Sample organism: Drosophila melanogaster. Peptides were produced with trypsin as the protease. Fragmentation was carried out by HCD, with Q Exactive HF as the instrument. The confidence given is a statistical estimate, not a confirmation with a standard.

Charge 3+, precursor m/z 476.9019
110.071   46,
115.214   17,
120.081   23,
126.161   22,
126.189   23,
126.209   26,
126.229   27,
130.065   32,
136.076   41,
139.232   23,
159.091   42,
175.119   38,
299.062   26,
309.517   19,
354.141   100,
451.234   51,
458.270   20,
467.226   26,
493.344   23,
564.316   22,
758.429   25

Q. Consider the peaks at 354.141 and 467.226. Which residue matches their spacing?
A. The gap is 113.085, which matches leucine or isoleucine (L/I), residue mass 113.084.

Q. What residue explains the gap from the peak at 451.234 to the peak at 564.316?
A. Gap: 113.082 | Match: leucine or isoleucine (L/I) | Residue mass: 113.084

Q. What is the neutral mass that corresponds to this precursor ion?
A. Using (m/z − 1.00728) × 3, the mass is 1427.684 Da.

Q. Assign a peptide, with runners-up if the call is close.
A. SHEIPWDIFER (very high)

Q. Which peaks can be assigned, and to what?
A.
110.071	imm. H
120.081	imm. F
159.091	imm. W
175.119	y1
354.141	b3
451.234	y3
467.226	b4
564.316	y4

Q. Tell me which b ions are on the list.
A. b3 and b4.

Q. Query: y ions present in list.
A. y1, y3 and y4.

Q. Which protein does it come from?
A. GH26015p (Dmel\CG8888, Q7K3N4), residues 29 to 39.

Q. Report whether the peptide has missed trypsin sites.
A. No site was missed.